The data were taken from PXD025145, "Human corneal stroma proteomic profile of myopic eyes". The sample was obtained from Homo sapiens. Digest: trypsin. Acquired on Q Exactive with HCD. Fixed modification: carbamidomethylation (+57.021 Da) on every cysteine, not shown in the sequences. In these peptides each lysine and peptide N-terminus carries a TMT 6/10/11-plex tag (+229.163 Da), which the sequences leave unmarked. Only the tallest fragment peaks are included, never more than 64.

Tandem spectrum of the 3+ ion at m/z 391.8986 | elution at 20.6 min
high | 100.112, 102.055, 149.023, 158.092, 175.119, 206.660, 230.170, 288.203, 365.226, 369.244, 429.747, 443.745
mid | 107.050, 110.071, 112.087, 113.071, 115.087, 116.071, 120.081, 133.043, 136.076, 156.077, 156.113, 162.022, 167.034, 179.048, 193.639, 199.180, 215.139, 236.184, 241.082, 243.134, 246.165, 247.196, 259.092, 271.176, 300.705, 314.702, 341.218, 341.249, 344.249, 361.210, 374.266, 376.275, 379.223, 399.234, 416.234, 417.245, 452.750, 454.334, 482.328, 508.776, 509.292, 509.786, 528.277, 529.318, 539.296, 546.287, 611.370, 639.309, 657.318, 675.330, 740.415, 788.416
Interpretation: RIEEEIR (confidence 75%) or RLEEELR (confidence 10%) or RLEEEIR (confidence 10%)
These differ only by I and L, which have the same mass.
Matched peaks (best match): y1 = 175.12, y2 = 288.20, y3 = 417.25, y4 = 546.29, y5 = 675.33, y6 = 788.42, b1++ = 193.64, b3++ = 314.70, b4++ = 379.22, b5++ = 443.75, y1-NH3 = 158.09, y2-NH3 = 271.18, y3-H2O = 399.23, y4-H2O = 528.28, y5-H2O = 657.32, b2-NH3 = 482.33, b3-NH3 = 611.37, b4-NH3 = 740.42, Imm-E = 102.06, Imm-R-NH3 = 112.09, intact tag = 230.17